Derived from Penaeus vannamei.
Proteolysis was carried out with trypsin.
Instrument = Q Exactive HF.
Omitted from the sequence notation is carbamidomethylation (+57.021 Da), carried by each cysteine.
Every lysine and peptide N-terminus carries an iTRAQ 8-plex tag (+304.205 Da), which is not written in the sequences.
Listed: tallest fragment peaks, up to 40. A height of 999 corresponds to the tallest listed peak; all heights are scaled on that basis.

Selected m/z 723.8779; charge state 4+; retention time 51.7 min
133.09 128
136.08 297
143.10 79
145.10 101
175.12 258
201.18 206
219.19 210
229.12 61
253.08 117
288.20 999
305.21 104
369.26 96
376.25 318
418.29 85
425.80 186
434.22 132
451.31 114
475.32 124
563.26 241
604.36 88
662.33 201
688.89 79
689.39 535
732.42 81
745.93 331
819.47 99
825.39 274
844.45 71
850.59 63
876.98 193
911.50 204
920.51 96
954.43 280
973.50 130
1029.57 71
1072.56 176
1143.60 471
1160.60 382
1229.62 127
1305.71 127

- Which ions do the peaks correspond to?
    689.39 b7^2
  745.93 b8^2
  136.08 imm. Y
  954.43 y7
  825.39 y6
  175.12 y1
  563.26 y4
  911.50 b11-H2O^2
  662.33 y5
  876.98 b10^2
  425.80 b2^2
  434.22 y3
  305.21 cleaved tag
  819.47 b9^2
  369.26 b1^2
  920.51 b11^2
  850.59 b2
  229.12 internal DL

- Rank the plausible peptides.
  KLPEEGDLFDSVEYVEMQR, 99%

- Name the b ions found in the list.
  b1, b2, b7, b8, b9, b10 and b11.

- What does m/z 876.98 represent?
  The peak at m/z 876.98 belongs to b10^2, i.e. the first 10 residues (KLPEEGDLFD), charge 2+.

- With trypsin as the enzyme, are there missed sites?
  Missed sites: 1, after K1.

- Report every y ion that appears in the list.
  y1, y3, y4, y5, y6 and y7.